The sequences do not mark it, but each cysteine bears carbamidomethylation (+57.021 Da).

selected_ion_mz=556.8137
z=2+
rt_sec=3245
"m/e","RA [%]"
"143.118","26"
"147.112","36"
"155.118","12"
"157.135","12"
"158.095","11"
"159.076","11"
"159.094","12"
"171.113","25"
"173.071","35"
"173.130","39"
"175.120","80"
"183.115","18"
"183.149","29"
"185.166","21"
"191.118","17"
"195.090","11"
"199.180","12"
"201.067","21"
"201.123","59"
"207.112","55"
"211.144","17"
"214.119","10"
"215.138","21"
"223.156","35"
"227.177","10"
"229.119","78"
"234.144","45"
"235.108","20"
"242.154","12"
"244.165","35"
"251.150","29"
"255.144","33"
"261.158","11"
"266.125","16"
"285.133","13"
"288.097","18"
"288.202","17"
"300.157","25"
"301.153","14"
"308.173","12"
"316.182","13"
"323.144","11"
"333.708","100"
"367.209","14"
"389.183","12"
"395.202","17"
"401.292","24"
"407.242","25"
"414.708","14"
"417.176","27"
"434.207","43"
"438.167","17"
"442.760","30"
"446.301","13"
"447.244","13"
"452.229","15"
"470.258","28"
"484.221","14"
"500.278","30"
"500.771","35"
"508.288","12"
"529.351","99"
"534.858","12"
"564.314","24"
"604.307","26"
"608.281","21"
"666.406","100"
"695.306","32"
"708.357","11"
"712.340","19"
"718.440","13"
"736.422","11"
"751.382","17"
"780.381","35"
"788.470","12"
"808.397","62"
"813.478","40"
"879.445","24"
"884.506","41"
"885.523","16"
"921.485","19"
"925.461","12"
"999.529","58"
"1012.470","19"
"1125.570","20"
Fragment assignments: 158.095: y1-NH3, 175.120: y1, 199.180: int. II-CO, 201.123: a2, 227.177: int. II, 229.119: b2, 266.125: int. HQ, 285.133: int. FH, 288.202: y2, 300.157: b3, 333.708: y5²⁺, 401.292: y3, 407.242: y6²⁺, 442.760: y7²⁺, 500.278: y8²⁺, 529.351: y4, 666.406: y5, 695.306: b6-NH3, 712.340: b6, 808.397: b7-NH3, 813.478: y6, 884.506: y7, 921.485: b8-NH3, 999.529: y8
ID: IDAFHQIIR (confident)
Formula: C51H81N15O13
Theoretical neutral mass: 1111.6138 Da
Mass error: -0.9 ppm
Share of listed intensity explained: 44%
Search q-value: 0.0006
Termini: one end was not made by the enzyme
Order taken from the database: none

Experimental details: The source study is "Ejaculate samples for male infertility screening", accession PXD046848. The sample was taken from Homo sapiens. Sample conditions: material: spermatozoa; clinical group: healthy normozoospermic fertile. Proteolysis was carried out with trypsin. Mass spectrometer used: Q Exactive HF.